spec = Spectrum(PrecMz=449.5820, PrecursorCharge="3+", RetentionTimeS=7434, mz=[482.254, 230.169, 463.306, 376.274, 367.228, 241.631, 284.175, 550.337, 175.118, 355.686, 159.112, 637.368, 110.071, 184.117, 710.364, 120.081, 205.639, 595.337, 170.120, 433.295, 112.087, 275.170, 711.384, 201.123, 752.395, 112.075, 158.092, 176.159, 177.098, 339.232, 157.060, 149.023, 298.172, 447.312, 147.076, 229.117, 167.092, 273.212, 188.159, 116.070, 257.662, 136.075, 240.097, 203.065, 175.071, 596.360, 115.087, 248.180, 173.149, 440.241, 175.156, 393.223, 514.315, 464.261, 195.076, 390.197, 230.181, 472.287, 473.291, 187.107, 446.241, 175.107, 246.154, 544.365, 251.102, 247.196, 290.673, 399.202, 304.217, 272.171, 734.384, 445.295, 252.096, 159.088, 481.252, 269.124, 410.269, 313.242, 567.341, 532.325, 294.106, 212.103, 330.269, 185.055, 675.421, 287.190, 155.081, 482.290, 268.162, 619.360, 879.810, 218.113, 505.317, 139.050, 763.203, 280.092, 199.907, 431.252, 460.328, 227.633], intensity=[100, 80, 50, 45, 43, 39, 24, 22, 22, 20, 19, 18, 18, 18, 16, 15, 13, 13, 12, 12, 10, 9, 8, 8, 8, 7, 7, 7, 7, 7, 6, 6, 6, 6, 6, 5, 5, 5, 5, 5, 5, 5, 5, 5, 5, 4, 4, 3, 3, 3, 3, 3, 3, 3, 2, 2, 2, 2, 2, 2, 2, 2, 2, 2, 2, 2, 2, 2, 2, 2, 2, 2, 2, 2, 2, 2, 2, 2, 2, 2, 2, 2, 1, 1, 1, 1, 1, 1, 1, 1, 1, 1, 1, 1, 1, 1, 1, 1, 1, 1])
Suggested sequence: (+229.16)-HDLDSSSK(+229.16)
Posterior probability: 99%
Molecular formula: C51[13C]8H97N13[15N]2O20
Calculated monoisotopic mass: 1345.7243 Da
Error: -0.1 ppm
Intensity explained: 64%
Cleavages seen: 7 of 7
Taxon: Chlamydomonas reinhardtii
Precursor neutral mass: 1345.724 Da
Order taken from the database: none
Fragment assignments:
376.274 y1
463.306 y2
550.337 y3
637.368 y4
752.395 y5
367.228 b1
184.117 b1^2
482.254 b2
241.631 b2^2
595.337 b3
298.172 b3^2
710.364 b4
355.686 b4^2
399.202 b5^2
445.295 y2-H2O
532.325 y3-H2O
619.360 y4-H2O
734.384 y5-H2O
390.197 b5-H2O^2
339.232 a1
567.341 a3
147.076 internal-SS-CO
157.060 internal-SS-H2O
175.071 internal-SS
185.055 internal-DS-H2O
201.123 internal-DL-CO
203.065 internal-DS
229.117 internal-DL
110.071 immonium H
230.169 tag ion

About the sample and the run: Taxon: Chlamydomonas reinhardtii. Recorded for this sample: method: TMT 6-plex, Q Exactive Plus. Proteins were cut into peptides with trypsin. Fragmentation method: HCD.